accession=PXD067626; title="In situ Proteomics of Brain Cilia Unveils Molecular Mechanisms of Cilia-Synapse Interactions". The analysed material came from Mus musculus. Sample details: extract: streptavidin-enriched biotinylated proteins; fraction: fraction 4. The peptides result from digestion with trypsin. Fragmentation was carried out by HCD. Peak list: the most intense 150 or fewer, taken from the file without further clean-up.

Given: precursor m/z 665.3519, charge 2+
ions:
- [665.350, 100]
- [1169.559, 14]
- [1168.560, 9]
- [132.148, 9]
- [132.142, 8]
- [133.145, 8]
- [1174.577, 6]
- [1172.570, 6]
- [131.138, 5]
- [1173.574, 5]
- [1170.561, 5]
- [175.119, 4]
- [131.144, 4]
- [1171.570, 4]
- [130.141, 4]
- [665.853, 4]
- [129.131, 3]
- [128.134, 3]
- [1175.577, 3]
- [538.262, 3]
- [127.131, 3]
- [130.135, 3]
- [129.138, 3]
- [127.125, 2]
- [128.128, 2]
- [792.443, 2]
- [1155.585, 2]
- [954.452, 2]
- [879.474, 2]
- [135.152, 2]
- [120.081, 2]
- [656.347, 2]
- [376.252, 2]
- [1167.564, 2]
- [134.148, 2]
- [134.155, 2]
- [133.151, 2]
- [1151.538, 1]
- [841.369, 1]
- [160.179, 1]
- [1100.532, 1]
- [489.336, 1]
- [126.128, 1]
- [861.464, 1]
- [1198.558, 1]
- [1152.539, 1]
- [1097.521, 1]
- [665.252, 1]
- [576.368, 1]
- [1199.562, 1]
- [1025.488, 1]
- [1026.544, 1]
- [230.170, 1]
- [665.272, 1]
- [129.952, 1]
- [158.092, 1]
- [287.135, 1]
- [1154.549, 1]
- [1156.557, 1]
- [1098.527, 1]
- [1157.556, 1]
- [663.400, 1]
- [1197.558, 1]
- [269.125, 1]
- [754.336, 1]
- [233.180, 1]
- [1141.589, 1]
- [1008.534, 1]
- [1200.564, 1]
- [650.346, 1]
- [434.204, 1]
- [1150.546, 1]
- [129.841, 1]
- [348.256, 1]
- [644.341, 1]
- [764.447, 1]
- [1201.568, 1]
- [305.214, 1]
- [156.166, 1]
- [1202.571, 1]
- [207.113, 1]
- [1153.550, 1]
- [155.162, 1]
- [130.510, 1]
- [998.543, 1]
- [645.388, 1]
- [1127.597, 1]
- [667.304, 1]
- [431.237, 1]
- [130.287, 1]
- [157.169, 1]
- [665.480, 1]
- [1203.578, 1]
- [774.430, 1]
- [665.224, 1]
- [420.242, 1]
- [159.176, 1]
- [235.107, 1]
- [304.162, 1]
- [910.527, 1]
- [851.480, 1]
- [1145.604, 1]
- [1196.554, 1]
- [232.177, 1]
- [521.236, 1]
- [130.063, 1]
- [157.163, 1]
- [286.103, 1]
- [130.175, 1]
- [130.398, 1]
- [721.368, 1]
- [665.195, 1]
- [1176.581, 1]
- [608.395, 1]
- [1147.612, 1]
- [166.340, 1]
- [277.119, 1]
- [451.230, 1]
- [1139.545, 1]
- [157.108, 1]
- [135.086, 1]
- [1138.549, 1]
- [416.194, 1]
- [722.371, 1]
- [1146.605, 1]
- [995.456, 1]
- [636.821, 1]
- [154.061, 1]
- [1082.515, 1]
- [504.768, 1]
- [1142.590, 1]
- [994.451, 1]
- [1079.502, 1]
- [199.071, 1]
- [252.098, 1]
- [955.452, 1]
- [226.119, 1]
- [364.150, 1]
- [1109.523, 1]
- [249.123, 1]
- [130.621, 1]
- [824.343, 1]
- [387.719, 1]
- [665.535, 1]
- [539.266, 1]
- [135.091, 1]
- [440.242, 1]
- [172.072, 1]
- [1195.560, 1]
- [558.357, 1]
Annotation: 120.081 (F immonium), 126.128 (tag reporter), 127.125 (tag reporter), 127.131 (tag reporter), 128.128 (tag reporter), 128.134 (tag reporter), 129.131 (tag reporter), 129.138 (tag reporter), 130.135 (tag reporter), 130.141 (tag reporter), 131.138 (tag reporter), 131.144 (tag reporter), 132.142 (tag reporter), 132.148 (tag reporter), 133.145 (tag reporter), 133.151 (tag reporter), 134.148 (tag reporter), 134.155 (tag reporter), 135.152 (tag reporter), 157.108 (y_1-H2O), 158.092 (y_1-NH3), 175.119 (y_1), 287.135 (y_2-NH3), 304.162 (y_2), 305.214 (cleaved tag), 348.256 (a_1), 364.150 (ESF internal), 376.252 (b_1), 434.204 (y_3-NH3), 451.230 (y_3), 489.336 (b_2), 521.236 (y_4-NH3), 538.262 (y_4), 539.266 (y_4 isotope), 558.357 (b_3-H2O), 576.368 (b_3), 645.388 (b_4-H2O), 656.347 (precursor-H2O++), 663.400 (b_4), 665.350 (precursor++), 665.853 (precursor++ isotope), 667.304 (y_5), 754.336 (y_6), 764.447 (a_5), 774.430 (b_5-H2O), 792.443 (b_5), 824.343 (y_7-NH3), 841.369 (y_7), 851.480 (a_6), 861.464 (b_6-H2O), 879.474 (b_6), 954.452 (y_8), 955.452 (y_8 isotope), 998.543 (a_7), 1008.534 (b_7-H2O), 1026.544 (b_7), 1127.597 (a_8), 1155.585 (b_8)
Suggested sequence: (tmtpro)-ALSSESFER, very high, 99%
Molecular formula: C51[13C]7H93N13[15N]2O20; Calculated monoisotopic mass: 1328.6897 Da; Explained intensity: 71%; Bond coverage: 8 of 8; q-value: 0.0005; Species: Mus musculus; Precursor neutral mass: 1328.689 Da; Residues whose order the peaks leave open: none